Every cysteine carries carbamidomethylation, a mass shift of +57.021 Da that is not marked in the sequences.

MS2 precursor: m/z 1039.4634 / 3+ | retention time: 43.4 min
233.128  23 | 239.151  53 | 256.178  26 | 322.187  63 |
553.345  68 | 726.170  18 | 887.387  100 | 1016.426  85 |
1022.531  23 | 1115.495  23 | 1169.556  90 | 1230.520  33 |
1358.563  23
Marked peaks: 239.151 [b2-NH3], 256.178 [b2], 322.187 [y2], 553.345 [b5], 887.387 [y7], 1016.426 [y8], 1022.531 [b9], 1115.495 [y9], 1169.556 [b10], 1230.520 [y10], 1358.563 [y11]
Leading candidate: VRPSLPDEQM[+15.9949]PYAEEQDVEGTEYDFR
Confidence: very likely
Alternatives: none
PTMs: oxidation on M10
Molecular formula: C134H198N34O50S
Matched intensity: 93%
Bonds covered: 10 of 25
Source protein: Aldose 1-epimerase (RAM_43300, A0A9R0P693)
Stretches of unproven order: V1-R2, P3-L5, P6-Q9, P11-E15, G20-D24, F25-R26

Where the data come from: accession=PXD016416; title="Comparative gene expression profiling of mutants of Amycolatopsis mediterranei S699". The material is from Amycolatopsis mediterranei S699. Recorded for this sample: material: cells. enzyme=trypsin. Source instrument: Q Exactive.